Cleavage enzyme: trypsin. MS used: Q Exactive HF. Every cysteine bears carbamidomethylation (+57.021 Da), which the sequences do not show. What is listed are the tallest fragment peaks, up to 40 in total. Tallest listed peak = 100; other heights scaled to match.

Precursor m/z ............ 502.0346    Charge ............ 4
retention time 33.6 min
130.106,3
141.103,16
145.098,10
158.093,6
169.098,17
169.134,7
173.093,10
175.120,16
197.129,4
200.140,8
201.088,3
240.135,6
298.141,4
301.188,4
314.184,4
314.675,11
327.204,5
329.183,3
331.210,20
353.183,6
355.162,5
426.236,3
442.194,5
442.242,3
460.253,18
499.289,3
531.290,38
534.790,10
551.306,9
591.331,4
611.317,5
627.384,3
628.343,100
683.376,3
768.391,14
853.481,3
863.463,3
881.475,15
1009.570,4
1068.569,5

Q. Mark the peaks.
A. y1 +R = 175.120, y3 +GV = 331.210, y4 +E = 460.253, y5 +A = 531.290, y6 +P = 628.343, y6²⁺ = 314.675, b2 +TA = 173.093, b3 +K = 301.188, b5 +PT = 499.289, b6 +K = 627.384, b11 = 1068.569, b11²⁺ = 534.790, b12²⁺ +L = 591.331, y1-NH3 = 158.093, y3-NH3 = 314.184, y4-H2O = 442.242, y6-NH3 = 611.317, a2 = 145.098, PA-CO internal = 141.103, PA internal = 169.098, PV-CO internal = 169.134, PV internal = 197.129, AK internal = 200.140, AE internal = 201.088, PAA internal = 240.135, PAE internal = 298.141, KPT internal = 327.204, PAEG internal = 355.162, PAASD internal = 442.194

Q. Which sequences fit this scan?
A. TAKPTKPAASDLPVPAEGVR
Certainty: very strong, 99%

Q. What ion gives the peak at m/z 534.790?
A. The peak at m/z 534.790 is the ion b11²⁺, which here means the first 11 residues (TAKPTKPAASD), charge 2+.

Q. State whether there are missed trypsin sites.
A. No, none.